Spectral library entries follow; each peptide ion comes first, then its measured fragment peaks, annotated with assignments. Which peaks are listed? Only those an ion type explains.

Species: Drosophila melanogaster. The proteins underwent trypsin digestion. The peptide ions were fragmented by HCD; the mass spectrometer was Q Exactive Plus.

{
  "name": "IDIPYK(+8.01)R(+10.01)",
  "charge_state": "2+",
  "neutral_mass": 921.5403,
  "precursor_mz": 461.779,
  "mzs": [70.066, 86.097, 136.076, 185.128, 201.124, 229.119, 291.180, 342.203, 347.722, 405.237, 452.772, 484.300, 581.353, 694.438, 809.464],
  "intensities": [0.04, 1.00, 0.07, 0.07, 0.08, 0.20, 0.14, 0.02, 0.21, 0.04, 0.02, 0.03, 0.47, 0.07, 0.09],
  "label": ["Imm-P", "Imm-L/I", "Imm-Y", "y1", "a2", "b2", "y4(2+)", "b3", "y5(2+)", "y6(2+)", "prec-H2O(2+)", "y3", "y4", "y5", "y6"]
}
Match probability: 0.98